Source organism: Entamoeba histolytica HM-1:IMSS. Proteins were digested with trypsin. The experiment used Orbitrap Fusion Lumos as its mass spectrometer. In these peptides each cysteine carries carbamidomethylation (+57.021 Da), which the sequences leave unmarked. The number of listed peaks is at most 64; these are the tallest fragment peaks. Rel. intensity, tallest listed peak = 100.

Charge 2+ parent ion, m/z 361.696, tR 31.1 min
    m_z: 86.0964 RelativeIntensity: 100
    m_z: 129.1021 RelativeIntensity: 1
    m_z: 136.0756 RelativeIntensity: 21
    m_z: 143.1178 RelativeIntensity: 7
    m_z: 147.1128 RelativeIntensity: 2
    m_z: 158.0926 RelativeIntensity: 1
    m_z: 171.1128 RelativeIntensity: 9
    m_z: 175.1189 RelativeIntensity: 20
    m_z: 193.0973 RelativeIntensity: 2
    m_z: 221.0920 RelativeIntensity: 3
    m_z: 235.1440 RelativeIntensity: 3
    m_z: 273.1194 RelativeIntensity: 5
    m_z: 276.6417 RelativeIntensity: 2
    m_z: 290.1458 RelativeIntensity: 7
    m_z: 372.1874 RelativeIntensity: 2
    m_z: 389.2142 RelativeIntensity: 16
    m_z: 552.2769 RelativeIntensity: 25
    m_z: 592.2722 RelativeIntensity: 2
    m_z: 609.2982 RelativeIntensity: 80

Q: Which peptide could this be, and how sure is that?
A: IGGFNSK (85%)

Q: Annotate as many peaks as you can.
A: 86.0964: immonium L/I, 129.1021: y1-H2O+, 143.1178: a2+, 147.1128: y1+, 171.1128: b2+, 276.6417: y5++, 552.2769: y5+, 592.2722: y6-NH3+, 609.2982: y6+

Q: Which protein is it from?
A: Uncharacterized protein (EHI_112850, C4M9M4), residues 137 to 143.

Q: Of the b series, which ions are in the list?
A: b2.